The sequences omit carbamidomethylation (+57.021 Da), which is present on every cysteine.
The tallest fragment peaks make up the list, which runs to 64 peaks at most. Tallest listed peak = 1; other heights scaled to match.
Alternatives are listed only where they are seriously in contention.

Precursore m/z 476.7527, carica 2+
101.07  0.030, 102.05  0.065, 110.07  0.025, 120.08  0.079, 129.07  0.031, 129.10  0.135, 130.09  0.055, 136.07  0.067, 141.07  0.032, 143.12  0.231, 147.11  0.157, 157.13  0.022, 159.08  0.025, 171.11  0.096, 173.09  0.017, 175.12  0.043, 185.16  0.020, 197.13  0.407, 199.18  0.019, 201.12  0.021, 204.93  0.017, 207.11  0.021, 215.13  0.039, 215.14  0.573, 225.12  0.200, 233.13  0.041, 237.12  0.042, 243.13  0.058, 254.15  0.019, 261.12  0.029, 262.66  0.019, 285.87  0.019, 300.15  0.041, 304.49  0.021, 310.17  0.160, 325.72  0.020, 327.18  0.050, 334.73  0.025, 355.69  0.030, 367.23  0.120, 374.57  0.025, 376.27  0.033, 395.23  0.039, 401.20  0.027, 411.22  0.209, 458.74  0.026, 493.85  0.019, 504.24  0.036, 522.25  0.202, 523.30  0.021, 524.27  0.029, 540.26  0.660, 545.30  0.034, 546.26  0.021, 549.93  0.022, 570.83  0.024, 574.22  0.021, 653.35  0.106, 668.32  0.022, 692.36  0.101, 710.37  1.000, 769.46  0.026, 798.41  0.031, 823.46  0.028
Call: ELGLETYK
Conf.: 50%
Other candidates: ELGIETYK - 50%
Observed mass: 951.491 Da
Interpreted peaks (first sequence): 147.11 y1; 310.17 y2; 411.22 y3; 540.26 y4; 653.35 y5; 327.18 y5^2; 710.37 y6; 355.69 y6^2; 823.46 y7; 243.13 b2; 300.15 b3; 129.10 y1-H2O; 130.09 y1-NH3; 522.25 y4-H2O; 692.36 y6-H2O; 225.12 b2-H2O; 395.23 b4-H2O; 102.05 a1; 215.14 a2; 143.12 internal-LG-CO; 171.11 internal-LG; 401.20 internal-GLET; 136.07 imm(Y)

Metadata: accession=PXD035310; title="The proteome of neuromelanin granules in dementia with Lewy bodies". The material is from Homo sapiens. Exploratory study of the proteome of neuromelanin granules and the surrounding substantia nigra tissue, isolated by laser microdissection from post-mortem brains of dementia with Lewy bodies cases and healthy controls. Global label-free data-dependent proteomics was validated by targeted parallel reaction monitoring. Proteins were digested with trypsin. Instrument used: Orbitrap Fusion Lumos. Fragmentation used: HCD.